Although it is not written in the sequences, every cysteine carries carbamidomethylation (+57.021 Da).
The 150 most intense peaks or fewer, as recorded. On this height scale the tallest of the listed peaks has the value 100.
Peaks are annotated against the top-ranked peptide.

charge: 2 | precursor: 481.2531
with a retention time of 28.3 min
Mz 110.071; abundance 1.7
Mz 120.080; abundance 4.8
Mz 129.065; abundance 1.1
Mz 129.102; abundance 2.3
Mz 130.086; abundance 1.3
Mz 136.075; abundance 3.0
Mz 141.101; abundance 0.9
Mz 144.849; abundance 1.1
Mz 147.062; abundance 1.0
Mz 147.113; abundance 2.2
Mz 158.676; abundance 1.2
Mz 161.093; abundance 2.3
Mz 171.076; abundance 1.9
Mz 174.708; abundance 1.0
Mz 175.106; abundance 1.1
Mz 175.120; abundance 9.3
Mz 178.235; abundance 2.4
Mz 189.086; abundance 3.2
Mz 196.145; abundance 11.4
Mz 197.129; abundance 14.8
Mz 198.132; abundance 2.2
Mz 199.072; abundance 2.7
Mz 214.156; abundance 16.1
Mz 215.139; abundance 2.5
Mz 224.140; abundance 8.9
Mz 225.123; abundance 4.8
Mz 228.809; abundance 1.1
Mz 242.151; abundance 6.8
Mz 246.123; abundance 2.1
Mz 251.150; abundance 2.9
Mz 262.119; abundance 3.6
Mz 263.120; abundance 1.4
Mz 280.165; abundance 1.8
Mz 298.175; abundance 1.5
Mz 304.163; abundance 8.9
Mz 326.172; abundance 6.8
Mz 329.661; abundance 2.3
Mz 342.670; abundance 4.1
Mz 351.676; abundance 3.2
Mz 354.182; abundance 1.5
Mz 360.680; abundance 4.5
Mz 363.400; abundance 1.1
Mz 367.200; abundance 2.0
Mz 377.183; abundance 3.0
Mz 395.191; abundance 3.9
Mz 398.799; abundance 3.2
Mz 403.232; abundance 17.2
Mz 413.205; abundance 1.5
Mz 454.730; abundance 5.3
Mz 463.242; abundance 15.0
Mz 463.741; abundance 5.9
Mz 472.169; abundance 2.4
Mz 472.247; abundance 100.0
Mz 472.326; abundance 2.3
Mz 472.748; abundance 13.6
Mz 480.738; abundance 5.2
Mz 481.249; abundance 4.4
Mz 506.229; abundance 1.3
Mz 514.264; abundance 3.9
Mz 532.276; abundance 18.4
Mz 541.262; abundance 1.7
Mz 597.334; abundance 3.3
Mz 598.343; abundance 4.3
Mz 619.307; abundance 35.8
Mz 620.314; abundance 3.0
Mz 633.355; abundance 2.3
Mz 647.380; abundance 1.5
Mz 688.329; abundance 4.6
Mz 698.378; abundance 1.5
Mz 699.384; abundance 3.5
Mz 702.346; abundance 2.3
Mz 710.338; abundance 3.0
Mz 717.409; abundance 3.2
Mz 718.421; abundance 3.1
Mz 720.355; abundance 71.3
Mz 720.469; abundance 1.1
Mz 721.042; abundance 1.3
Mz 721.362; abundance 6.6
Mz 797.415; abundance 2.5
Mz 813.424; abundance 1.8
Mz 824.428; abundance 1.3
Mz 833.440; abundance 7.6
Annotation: y1 +R (175.120) | y2 +E (304.163) | y3 +V (403.232) | y4 +E (532.276) | y5 +S (619.307) | y6 +T (720.355) | y6 2+ (360.680) | y7 +L (833.440) | b2 +QL (242.151) | y4-H2O (514.264) | y6-H2O (702.346) | y6-H2O 2+ (351.676) | b2-H2O (224.140) | b2-NH3 (225.123) | b3-NH3 (326.172) | b4-NH3 (413.205) | b5-H2O (541.262) | a2 (214.156) | precursor-H2O 2+ (472.247) | TS-CO internal (161.093) | TS-H2O internal (171.076) | TS internal (189.086) | LT-H2O internal (197.129) | LT internal (215.139) | LT-H2O internal isotope (198.132) | precursor-H2O 2+ isotope (472.748) | y5 isotope (620.314) | y6 isotope (721.362)
Peptide call: QLTSEVER, 99%
Error: +4.2 ppm | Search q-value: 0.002 | Measured neutral mass: 960.492 Da | Residues the ladder does not order: none

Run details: Enzyme used for proteolysis: trypsin. Recorded with HCD fragmentation (instrument: Orbitrap Fusion Lumos).